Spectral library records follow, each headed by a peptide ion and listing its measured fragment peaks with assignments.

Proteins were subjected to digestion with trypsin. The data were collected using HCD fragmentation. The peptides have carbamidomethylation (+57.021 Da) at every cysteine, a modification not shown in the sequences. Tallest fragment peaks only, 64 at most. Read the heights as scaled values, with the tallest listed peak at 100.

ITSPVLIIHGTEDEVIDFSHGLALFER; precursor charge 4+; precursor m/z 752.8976
110.07 56 H immonium
120.08 66 F immonium
129.10 15
130.09 9
142.12 40
147.11 14
152.11 17
157.10 10 internal SP-CO
169.13 57
175.12 31 y1
180.66 10
185.09 9 internal SP
187.14 100 a2
195.09 15 internal HG
197.13 94 b2-H2O
201.12 10
215.14 48 b2
233.16 10
243.10 14
244.17 9
259.09 32
263.10 15 internal DF
266.15 16
284.16 76 b3-H2O
303.68 49
310.21 19 internal PVL
316.11 13
331.22 12
367.20 10
372.14 37
376.19 33 internal IDF
397.24 44 internal SPVL
423.30 34 internal PVLI
429.16 79
451.23 16 y3
471.76 15 y8(2+)
482.33 11
498.30 13 b5
510.33 31
542.25 19
564.31 14 y4
575.27 58
613.28 12
635.35 17 y5
646.32 10 y11(2+)
702.87 15 y12(2+)
729.45 16
754.75 29
754.83 12
805.45 86 y7
884.92 32
942.51 41 y8
1015.57 17
1017.99 44 y18(2+)
1029.55 39 y9
1086.52 41 y19(2+)
1143.56 12
1176.62 35 y10
1214.67 11
1229.67 15
1291.65 46 y11
1360.72 12
1404.73 17 y12
1807.25 12
Reliability: 0.99